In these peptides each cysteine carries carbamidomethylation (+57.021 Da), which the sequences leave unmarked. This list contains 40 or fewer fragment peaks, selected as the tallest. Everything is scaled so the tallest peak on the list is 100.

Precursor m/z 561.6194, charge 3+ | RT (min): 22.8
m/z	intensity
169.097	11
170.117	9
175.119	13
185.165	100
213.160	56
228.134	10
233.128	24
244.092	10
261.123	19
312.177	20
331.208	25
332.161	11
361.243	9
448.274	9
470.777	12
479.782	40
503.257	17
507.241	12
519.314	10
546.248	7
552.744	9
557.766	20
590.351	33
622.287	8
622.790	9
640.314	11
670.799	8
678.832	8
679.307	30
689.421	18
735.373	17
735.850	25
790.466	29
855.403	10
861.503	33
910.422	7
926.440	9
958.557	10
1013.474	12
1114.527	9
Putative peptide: IVINETSATNHGN(+0.98)GVR (prob. 98%)
Mods: deamidation on N13
Formula: C69H115N23O26
Precursor error: -1.2 ppm
Explained intensity: 54%
Order not shown by the fragments: I1-V2, T9-N10, G12-N13, G14-V15
Interpreted peaks:
175.12  y1
185.17  a2
213.16  b2
228.13  int. IN
244.09  int. NE
331.21  y3
503.26  y5
507.24  y10++
557.77  y11++
622.29  y12++
622.79  y12++ M+1
640.31  y6
670.80  y13-NH3++
679.31  y13++
735.85  y14++
855.40  y8
926.44  y9
1013.47  y10
1114.53  y11

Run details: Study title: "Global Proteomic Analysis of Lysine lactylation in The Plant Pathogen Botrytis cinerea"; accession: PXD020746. Recorded for this sample: organism: Botrytis cinerea; strain: B05.10; material: mycelium; genotype: wild type; medium: YEPD; extract: anti-lactyllysine enriched tryptic peptides. Proteins were digested with trypsin. The instrument was Q Exactive HF, and the fragmentation method was HCD.